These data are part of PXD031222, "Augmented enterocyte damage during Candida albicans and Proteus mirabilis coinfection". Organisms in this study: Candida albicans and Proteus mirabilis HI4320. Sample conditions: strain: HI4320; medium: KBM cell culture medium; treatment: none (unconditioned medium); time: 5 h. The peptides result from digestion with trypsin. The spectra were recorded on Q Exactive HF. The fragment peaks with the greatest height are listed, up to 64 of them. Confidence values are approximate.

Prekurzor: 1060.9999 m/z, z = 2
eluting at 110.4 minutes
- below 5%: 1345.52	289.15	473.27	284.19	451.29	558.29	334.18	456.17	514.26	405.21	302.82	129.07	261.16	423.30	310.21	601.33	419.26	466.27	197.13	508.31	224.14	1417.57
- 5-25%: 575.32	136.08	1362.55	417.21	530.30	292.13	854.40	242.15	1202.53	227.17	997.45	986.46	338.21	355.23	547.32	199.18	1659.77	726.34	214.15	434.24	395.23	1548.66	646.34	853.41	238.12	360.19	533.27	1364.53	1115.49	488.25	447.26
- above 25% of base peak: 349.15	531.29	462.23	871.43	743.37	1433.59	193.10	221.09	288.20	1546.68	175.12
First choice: GYQLLIAC(cam)SEDQPDNEIR (high)
Modifications: carbamidomethylation on C8
Monoisotopic mass: 2119.9844 Da
Backbone bonds with an ion: 14 of 17
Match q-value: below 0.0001
Neutral mass: 2119.985 Da
Interpreted peaks:
175.12	y1
288.20	y2
531.29	y4
743.37	y6
871.43	y7
986.46	y8
1115.49	y9
1202.53	y10
1362.55	y11
1433.59	y12
1546.68	y13
1659.77	y14
221.09	b2
349.15	b3
462.23	b4
575.32	b5
514.26	y4-NH3
726.34	y6-NH3
853.41	y7-H2O
854.40	y7-NH3
558.29	b5-NH3
193.10	a2
434.24	a4
547.32	a5
199.18	internal-LL-CO
214.15	internal-QL-CO
227.17	internal-LL
242.15	internal-QL
292.13	internal-YQ
355.23	internal-QLL
405.21	internal-YQL
456.17	internal-DQPD
136.08	immonium Y